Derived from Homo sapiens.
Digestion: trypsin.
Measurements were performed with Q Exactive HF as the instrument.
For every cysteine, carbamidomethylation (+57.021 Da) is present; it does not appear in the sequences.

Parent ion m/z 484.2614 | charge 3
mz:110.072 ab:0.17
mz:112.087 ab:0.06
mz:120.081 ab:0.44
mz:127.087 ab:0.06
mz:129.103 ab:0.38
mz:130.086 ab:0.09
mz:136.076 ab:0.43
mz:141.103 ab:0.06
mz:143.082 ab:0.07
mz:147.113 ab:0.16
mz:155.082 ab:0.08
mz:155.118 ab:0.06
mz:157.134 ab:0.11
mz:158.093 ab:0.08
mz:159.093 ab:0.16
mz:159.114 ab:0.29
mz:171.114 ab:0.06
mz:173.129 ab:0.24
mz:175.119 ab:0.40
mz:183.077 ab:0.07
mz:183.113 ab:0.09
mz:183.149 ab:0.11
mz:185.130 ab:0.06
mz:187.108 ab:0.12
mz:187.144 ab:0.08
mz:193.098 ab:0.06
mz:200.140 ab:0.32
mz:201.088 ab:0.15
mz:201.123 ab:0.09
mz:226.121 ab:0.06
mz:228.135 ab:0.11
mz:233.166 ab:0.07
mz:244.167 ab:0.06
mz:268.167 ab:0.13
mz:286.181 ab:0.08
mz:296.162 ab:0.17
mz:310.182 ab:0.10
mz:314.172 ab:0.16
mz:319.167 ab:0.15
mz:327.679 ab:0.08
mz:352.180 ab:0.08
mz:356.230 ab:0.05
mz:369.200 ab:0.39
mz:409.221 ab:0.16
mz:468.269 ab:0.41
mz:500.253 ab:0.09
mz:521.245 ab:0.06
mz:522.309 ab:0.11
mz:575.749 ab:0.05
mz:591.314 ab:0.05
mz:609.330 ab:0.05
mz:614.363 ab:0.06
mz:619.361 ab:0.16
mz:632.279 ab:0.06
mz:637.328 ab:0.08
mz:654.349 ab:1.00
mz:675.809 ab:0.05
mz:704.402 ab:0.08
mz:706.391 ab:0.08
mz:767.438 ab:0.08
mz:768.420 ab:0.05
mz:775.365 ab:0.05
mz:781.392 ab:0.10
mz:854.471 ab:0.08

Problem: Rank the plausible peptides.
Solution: NKIPYESPIFSR - 0.99

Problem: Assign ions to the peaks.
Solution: [(112.087, "immonium R-NH3"), (120.081, "immonium F"), (136.076, "immonium Y"), (158.093, "y1-NH3"), (175.119, "y1"), (226.121, "b2-NH3"), (310.182, "y5++"), (356.230, "b3"), (409.221, "y3"), (522.309, "y4"), (619.361, "y5"), (706.391, "y6")]

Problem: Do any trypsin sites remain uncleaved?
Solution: The count is 1, after K2.

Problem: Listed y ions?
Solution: y1, y3, y4, y5 and y6.

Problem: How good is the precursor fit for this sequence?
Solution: Against the calculated m/z of 484.2611, the error is +0.5 ppm.